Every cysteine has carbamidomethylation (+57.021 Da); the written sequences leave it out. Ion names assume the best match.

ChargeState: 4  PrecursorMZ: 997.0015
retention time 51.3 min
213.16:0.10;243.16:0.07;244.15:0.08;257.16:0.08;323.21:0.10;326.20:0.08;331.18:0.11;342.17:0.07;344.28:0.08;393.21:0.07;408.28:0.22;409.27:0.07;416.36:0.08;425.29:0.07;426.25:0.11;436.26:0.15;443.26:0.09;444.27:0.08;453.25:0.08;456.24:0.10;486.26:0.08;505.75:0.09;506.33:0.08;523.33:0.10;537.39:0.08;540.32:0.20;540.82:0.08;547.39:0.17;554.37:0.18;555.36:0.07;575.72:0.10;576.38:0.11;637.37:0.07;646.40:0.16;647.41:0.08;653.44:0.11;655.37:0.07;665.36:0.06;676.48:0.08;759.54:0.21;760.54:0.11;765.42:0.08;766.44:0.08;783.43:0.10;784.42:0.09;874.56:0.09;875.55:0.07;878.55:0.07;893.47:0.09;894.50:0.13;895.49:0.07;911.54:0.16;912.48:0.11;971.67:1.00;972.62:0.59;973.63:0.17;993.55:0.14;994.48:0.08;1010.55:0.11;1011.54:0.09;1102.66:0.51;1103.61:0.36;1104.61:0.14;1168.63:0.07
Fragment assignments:
b3-NH3: 323.21
y3: 416.36
a4: 425.29
b4-NH3: 436.26
b4: 453.25
b5-NH3: 523.33
b5: 540.32
y4: 547.39
b6-H2O: 637.37
y5: 646.40
y5 isotope: 647.41
b6: 655.37
y11 2+: 665.36
y6: 759.54
y6 isotope: 760.54
b7-H2O: 765.42
b7-NH3 or b14 2+: 766.44
b7: 783.43
y7: 874.56
b8-H2O: 893.47
b8-NH3: 894.50
b8-NH3 isotope: 895.49
b8: 911.54
b8 isotope: 912.48
y8: 971.67
y8 isotope: 972.62
b9-NH3: 993.55
b9-NH3 isotope: 994.48
b9: 1010.55
b9 isotope: 1011.54
y9: 1102.66
y9 isotope: 1103.61
b11: 1168.63
Top candidate: QPNISDQQVSALSYSDQIQQPLTNQVMPDIVMLQR, good
Mods: none
Molecular formula: C170H278N48O58S2
Calculated mass: 3983.9721 Da
Mass error: +1.2 ppm
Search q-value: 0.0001
Order taken from the database: Q1-I4, S10-A11, L12-N24, Q25-V26, L33-R35

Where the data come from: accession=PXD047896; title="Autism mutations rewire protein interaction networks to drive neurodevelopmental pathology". The biological material was derived from Homo sapiens. Recorded for this sample: method: Orbitrap Fusion Lumos, label-free. The sample was digested using trypsin. Fragment ions were generated by HCD. Fragment tolerance: 0.5 m/z.